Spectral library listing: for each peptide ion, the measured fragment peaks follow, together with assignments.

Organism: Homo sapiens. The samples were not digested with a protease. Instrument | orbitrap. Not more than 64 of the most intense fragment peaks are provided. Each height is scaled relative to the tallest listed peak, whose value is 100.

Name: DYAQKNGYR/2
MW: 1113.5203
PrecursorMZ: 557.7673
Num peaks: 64
129.103 100
136.062 6
136.076 24 imm. Y
143.082 4
152.057 7
166.054 9
173.093 7
175.120 27 y1
185.093 7
195.077 3
200.140 4
207.113 4
213.088 8
226.119 4
226.156 11
228.135 3
231.098 5
233.093 3
237.091 4
240.135 8
251.104 73 a2
257.125 3
257.198 3
279.098 23 b2
279.135 3
309.156 4
315.178 8
316.158 6
350.135 4 b3
359.241 8
365.146 5
374.200 7
374.692 6 y6-NH3²⁺
386.726 8
395.204 9 y3
399.199 6
477.294 5
492.217 7 y4-NH3
500.257 3 y8²⁺
509.248 31 y4
516.290 12
615.354 4
620.314 4 y5-NH3
624.313 4
626.341 3
627.323 7
630.341 3
637.344 44 y5
644.350 33
702.358 7
711.345 4
731.352 3
748.378 11 y6-NH3
756.341 20
765.403 38 y6
772.446 22
801.403 11
819.413 9 y7-NH3
827.379 8
836.441 63 y7
885.531 10
912.466 3
955.479 3
981.489 3
Conf.: 99%

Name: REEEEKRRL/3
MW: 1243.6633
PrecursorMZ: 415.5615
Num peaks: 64
126.055 4
129.103 12
171.077 4
175.119 10
199.072 2
269.125 2 b2-NH3
286.152 5 b2
288.203 2 y2
304.162 2
309.120 2
333.707 2
341.686 2
375.199 10
387.200 4 a3
403.883 2
427.279 3 y3-NH3
442.288 3
459.315 17
481.252 2
497.778 2
499.215 2
503.295 5
516.242 5 a4
527.211 2 b4-NH3
536.284 2
538.348 2
544.237 6 b4
555.375 8 y4-NH3
572.400 30 y4
588.358 3
612.274 4
616.379 3
628.258 2
645.285 10 a5
656.254 2 b5-NH3
673.280 10 b5
684.416 4 y5-NH3
699.390 3
701.443 8 y5
717.401 9
772.479 6
795.451 3
901.523 11
942.502 2 y7-NH3
957.476 5 b7
959.530 4 y7
975.488 8
995.530 6
1012.557 11
1029.583 11
1054.530 4
1071.540 4 y8-NH3
1072.543 6
1088.572 8 y8
1096.539 5
1099.591 4
1114.562 28
1116.615 17
1131.588 80
1168.601 2
1185.625 10
1210.620 9
1227.645 43
1244.672 100 precursor
Conf.: 99%